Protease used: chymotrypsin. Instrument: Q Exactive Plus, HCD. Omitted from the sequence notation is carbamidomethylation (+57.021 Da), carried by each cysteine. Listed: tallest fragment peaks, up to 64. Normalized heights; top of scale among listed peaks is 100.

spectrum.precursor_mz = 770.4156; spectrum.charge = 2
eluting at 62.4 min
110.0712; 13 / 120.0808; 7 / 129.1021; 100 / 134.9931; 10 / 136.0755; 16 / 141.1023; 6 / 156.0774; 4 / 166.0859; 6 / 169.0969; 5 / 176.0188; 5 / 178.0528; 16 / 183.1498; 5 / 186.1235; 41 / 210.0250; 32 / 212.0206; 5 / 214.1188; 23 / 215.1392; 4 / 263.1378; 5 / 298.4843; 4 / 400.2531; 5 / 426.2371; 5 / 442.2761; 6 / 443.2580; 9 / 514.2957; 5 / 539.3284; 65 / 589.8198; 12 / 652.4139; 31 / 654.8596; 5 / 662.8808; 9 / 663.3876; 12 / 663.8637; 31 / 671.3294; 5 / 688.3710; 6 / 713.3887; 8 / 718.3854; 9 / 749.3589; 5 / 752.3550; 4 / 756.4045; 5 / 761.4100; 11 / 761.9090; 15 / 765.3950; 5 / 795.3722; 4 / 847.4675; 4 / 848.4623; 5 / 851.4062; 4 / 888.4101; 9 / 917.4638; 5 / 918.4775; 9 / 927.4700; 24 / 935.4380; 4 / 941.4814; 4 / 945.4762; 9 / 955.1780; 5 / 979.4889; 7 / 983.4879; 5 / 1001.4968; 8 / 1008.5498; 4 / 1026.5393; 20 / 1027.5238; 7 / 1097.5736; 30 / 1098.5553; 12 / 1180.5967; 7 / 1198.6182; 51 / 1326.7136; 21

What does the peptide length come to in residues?
A total of 14 residues.

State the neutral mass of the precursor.
Neutral mass: 1538.817 Da; formula: (m/z − 1.00728) × 2.

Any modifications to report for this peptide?
Nope.

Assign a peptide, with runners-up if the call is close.
NVKTAVCDIPPRGL
Estimated probability: 0.99

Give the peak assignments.
539.3284 = y5, 1198.6182 = y11, 186.1235 = a2, 663.8637 = y12^2, 652.4139 = y6, 1097.5736 = y10, 927.4700 = y8, 214.1188 = b2, 1326.7136 = y12, 1026.5393 = y9, 761.9090 = prec-NH3^2, 1098.5553 = b10, 761.4100 = prec-H2O^2, 443.2580 = b4, 888.4101 = b8, 713.3887 = y13^2, 1001.4968 = b9, 1180.5967 = y11-H2O, 442.2761 = y4, 514.2957 = b5, 654.8596 = y12-H2O^2, 400.2531 = int(VKTA), 983.4879 = b9-H2O, 426.2371 = b4-NH3